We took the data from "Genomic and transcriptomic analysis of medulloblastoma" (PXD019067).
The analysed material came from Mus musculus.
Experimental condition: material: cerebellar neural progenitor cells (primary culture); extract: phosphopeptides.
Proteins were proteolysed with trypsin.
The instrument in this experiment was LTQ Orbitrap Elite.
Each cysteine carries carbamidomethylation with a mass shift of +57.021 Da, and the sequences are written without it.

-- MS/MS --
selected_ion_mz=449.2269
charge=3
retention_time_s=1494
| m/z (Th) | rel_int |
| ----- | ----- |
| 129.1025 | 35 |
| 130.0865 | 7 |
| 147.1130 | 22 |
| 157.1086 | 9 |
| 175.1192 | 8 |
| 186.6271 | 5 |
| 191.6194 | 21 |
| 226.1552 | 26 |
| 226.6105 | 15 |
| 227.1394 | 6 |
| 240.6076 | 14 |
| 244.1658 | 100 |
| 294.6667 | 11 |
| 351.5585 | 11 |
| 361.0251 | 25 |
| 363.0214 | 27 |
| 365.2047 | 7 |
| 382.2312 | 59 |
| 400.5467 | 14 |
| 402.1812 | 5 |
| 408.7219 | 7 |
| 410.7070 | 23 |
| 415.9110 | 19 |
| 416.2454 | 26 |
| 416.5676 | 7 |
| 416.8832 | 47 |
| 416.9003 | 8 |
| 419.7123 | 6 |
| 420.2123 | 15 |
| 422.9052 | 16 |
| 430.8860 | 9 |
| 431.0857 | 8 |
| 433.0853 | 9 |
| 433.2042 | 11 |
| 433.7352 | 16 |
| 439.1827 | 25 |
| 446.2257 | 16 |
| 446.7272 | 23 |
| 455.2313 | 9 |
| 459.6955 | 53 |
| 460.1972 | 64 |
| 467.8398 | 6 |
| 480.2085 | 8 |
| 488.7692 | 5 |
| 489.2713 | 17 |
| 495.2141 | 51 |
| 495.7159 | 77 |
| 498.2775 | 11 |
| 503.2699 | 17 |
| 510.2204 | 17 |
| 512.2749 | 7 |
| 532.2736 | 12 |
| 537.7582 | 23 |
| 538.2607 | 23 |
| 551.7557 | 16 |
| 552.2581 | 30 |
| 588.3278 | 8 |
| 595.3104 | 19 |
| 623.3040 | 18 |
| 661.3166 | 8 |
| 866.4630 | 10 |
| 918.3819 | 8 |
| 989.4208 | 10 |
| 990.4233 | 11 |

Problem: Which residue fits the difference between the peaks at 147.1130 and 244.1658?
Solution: For a gap of 97.0528, the match is proline (P), with residue mass 97.0528.

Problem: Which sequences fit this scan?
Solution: RRS[Phospho]PPEDAIPK
Match confidence: near certain

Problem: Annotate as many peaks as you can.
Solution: 129.1025 y1-H2O, 130.0865 y1-NH3, 147.1130 y1, 157.1086 b2++, 191.6194 b3-H3PO4++, 226.1552 y2-H2O, 227.1394 y2-NH3, 240.6076 b3++, 244.1658 y2, 382.2312 b3-H3PO4, 402.1812 b6++, 410.7070 b7-H3PO4++, 416.5676 precursor-H3PO4+++, 416.9003 precursor-H3PO4+++ M+1, 433.7352 y8++, 439.1827 internal PPED, 446.2257 b8-H3PO4++, 459.6955 b7++, 480.2085 b3, 495.2141 b8++, 510.2204 internal PPEDA, 551.7557 b9++, 623.3040 internal PPEDAI, 866.4630 y8, 918.3819 b7, 989.4208 b8, 990.4233 b8 M+1

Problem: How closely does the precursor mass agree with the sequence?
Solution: Computed m/z 449.2256, giving +2.8 ppm error.

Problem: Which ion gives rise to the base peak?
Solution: The ion y2 gives the peak at m/z 244.1658; it corresponds to the last 2 residues (PK), charge 1+.